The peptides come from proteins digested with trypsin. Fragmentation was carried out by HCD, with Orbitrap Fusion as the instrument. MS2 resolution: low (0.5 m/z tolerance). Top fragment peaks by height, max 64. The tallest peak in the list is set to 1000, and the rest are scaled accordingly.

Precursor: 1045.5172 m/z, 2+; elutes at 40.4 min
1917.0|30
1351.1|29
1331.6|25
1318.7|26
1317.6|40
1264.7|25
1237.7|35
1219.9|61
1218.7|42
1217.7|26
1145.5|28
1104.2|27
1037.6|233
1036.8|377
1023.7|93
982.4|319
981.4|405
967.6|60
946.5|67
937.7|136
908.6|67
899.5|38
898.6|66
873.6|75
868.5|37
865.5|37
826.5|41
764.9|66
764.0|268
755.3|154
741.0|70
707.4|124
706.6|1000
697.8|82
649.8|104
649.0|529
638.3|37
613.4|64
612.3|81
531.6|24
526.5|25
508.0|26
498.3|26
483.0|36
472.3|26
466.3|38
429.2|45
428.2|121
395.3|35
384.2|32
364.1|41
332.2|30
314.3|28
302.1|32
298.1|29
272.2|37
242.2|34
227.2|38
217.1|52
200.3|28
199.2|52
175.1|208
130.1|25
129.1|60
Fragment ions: 706.6 (y12++), 649.0 (y11++), 1036.8 (precursor-H2O++), 764.0 (y13++), 175.1 (y1), 755.3 (y6), 937.7 (y16++), 697.8 (y12-H2O++ or y12-NH3++), 946.5 (y8-NH3), 217.1 (b2), 199.2 (b2-H2O), 826.5 (y7), 364.1 (b3), 1317.6 (b12-H2O), 865.5 (b8), 314.3 (y2-NH3), 1264.7 (b11)
Top hit: SEFAEN[Deamidated]DAYVHATPLIRR
P(correct): 98%
Modified residues: deamidation on N6 | Precursor mass error: -1.4 ppm | Intensity explained: 51% | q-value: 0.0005 | Measured neutral mass: 2089.020 Da